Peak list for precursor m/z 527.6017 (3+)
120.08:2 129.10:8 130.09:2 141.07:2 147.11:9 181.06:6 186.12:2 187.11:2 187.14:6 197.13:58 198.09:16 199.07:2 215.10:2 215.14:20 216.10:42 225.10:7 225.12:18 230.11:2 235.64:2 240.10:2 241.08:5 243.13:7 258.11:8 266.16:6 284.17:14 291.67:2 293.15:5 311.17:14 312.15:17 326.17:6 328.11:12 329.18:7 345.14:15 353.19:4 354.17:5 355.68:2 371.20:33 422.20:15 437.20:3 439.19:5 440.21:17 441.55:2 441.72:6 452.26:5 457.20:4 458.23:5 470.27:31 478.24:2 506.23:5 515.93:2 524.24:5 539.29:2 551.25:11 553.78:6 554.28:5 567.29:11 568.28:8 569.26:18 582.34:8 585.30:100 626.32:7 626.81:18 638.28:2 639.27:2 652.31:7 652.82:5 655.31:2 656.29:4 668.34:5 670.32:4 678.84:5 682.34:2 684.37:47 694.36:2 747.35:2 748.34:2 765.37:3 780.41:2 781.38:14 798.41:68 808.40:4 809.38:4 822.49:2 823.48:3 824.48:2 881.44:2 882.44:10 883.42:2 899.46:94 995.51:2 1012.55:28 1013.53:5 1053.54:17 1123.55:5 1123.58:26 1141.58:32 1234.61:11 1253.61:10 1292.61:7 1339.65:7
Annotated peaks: 147.11 (y1); 284.17 (y2); 371.20 (y3); 470.27 (y4); 235.64 (y4²⁺); 585.30 (y5); 684.37 (y6); 798.41 (y7); 899.46 (y8); 1012.55 (y9); 1141.58 (y10); 678.84 (y12²⁺); 225.12 (b2); 312.15 (b3); 440.21 (b4); 569.26 (b5); 682.34 (b6); 129.10 (y1-H2O); 130.09 (y1-NH3); 266.16 (y2-H2O); 353.19 (y3-H2O); 452.26 (y4-H2O); 567.29 (y5-H2O); 780.41 (y7-H2O); 781.38 (y7-NH3); 881.44 (y8-H2O); 882.44 (y8-NH3); 441.72 (y8-NH3²⁺); 995.51 (y9-NH3); 1123.58 (y10-H2O); 626.32 (y11-H2O²⁺); 626.81 (y11-NH3²⁺); 1339.65 (y12-NH3); 670.32 (y12-NH3²⁺); 422.20 (b4-H2O); 551.25 (b5-H2O); 765.37 (b7-H2O); 197.13 (a2); 187.11 (internal VS); 187.14 (internal LT-CO); 198.09 (internal SQ-H2O); 215.10 (internal VD); 215.14 (internal LT); 216.10 (internal SQ); 225.10 (internal SH); 230.11 (internal QE-CO); 240.10 (internal QE-H2O); 243.13 (internal EL); 258.11 (internal QE); 311.17 (internal LSQ-H2O); 329.18 (internal LSQ); 345.14 (internal SQE); 439.19 (internal DVSH); 458.23 (internal LSQE)
First choice: (pyro)-ELSQELTNVDVSHK (0.70); another sequence or form (0.30)

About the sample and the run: Species in the dataset: Spodoptera frugiperda and Trichoplusia ni. Sample conditions: strain: High Five; material: cells; extract: tryptic peptides, high pH reversed-phase prefractionated; method: MaxQuant Andromeda peak list, HCD FTMS. The peptides result from digestion with trypsin. Peaks come from MaxQuant's processed lists, in which most multiply charged fragments are given as 1+.